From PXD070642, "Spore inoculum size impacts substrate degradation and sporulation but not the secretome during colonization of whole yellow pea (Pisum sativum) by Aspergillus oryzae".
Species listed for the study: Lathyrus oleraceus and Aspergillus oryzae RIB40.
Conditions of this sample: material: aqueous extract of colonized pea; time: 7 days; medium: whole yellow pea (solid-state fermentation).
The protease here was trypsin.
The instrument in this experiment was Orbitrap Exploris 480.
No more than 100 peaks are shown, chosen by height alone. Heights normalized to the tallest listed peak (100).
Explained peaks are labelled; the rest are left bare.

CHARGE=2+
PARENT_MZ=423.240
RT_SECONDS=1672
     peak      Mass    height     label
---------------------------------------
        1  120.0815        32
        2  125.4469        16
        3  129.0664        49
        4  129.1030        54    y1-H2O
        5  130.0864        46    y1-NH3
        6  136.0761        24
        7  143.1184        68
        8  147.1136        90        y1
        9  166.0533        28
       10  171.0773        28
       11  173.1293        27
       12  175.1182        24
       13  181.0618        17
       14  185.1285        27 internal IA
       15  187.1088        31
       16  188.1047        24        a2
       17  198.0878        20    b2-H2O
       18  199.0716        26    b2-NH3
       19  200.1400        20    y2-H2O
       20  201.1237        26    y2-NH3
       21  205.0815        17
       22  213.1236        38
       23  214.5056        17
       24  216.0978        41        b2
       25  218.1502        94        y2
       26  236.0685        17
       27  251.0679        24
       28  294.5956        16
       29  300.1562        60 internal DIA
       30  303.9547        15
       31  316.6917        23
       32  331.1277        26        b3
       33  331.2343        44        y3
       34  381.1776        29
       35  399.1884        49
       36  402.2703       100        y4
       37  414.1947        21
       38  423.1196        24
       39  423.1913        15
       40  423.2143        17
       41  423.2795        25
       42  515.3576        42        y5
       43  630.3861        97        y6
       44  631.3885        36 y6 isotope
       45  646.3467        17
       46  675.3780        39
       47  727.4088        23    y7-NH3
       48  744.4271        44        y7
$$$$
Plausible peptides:
- TNDIALAK - 99%
Formula: C36H64N10O13; Monoisotopic mass: 844.4654 Da; Bonds covered: 7 of 7; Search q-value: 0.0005; Specificity: one end was not made by the enzyme